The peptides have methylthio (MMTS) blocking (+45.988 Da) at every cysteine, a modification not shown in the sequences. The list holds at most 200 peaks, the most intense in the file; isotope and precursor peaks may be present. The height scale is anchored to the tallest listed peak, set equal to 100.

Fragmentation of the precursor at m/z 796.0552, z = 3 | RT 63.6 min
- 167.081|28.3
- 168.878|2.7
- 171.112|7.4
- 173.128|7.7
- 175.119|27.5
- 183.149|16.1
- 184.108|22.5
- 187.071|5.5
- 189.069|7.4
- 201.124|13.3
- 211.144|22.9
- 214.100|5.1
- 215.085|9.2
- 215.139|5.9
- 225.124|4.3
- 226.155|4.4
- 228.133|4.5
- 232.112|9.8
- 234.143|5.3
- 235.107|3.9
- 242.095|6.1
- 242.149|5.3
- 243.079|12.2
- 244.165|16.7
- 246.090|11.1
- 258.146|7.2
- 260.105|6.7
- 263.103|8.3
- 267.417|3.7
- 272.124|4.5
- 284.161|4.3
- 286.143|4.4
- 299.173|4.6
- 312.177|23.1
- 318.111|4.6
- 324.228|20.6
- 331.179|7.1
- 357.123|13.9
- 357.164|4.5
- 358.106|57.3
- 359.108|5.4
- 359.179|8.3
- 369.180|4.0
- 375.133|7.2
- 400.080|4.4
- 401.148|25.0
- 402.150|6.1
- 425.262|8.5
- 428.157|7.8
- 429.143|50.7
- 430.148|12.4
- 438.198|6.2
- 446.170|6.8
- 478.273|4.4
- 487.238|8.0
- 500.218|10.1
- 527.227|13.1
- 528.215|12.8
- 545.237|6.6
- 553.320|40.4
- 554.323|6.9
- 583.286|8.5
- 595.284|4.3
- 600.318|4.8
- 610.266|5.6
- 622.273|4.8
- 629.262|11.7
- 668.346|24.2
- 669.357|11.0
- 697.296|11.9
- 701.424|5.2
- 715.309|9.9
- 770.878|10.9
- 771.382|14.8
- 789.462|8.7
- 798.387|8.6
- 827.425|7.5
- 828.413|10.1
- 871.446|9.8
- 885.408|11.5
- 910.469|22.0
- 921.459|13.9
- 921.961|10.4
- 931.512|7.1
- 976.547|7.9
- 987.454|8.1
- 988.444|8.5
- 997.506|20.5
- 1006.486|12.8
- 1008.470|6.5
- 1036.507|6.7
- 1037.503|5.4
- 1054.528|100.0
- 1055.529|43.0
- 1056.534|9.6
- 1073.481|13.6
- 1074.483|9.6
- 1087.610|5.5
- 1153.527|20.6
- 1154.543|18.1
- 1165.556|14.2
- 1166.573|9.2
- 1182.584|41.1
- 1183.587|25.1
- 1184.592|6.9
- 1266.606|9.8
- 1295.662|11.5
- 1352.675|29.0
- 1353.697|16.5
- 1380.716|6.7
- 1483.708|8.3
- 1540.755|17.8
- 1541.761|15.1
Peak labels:
y1 +R: 175.119
y2 +H: 312.177
y3 +L: 425.262
y4 +Q: 553.320
y5 +D: 668.346
y7 +LE: 910.469
y8 +S: 997.506
y9 +G: 1054.528
y10 +Q: 1182.584
y11 +L: 1295.662
y14 +GMG: 1540.755
y14²⁺: 770.878
y15²⁺ +I: 827.425
y17²⁺ +TS: 921.459
b2 +QM: 260.105
b3 +D: 375.133
b4 +A: 446.170
b5 +V: 545.237
y9-H2O: 1036.507
y10-NH3: 1165.556
y10-NH3²⁺: 583.286
b2-H2O: 242.095
b2-NH3: 243.079
b3-H2O: 357.123
b3-NH3: 358.106
b4-H2O: 428.157
b4-NH3: 429.143
b5-H2O: 527.227
b5-NH3: 528.215
b6-NH3: 629.262
b7-H2O: 715.309
b9-H2O: 885.408
b11-H2O: 1073.481
a2: 232.112
int(AV): 171.112
int(VT-CO): 173.128
int(DA): 187.071
int(GM): 189.069
int(VT): 201.124
int(LQ): 242.149
int(GMG): 246.090
int(SIG): 258.146
int(GLQ): 299.173
int(MDA): 318.111
b3-NH3+i: 359.108
b4-NH3+i: 430.148
y4+i: 554.323
y14²⁺+i: 771.382
y17²⁺+i: 921.961
y9-H2O+i: 1037.503
y9+i: 1055.529
y9+2i: 1056.534
b11-H2O+i: 1074.483
y10+i: 1183.587
y10+2i: 1184.592
y14+i: 1541.761
Peptide call: QMDAVTSIGMGLQGSLEDQLHR, high
Chemical formula: C98H164N30O35S2
Calculated monoisotopic mass: 2385.1417 Da
Matched intensity: 62%
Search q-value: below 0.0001
Taxon: Diaphorina citri
Precursor neutral mass: 2385.144 Da
Order not fixed by the main ion series: Q1-M2, T6-S7, G9-G11, L16-E17

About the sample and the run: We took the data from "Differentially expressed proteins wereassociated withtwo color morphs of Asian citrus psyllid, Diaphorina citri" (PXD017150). Sample source (organism): Diaphorina citri. Enzyme: trypsin. Source instrument: Q Exactive.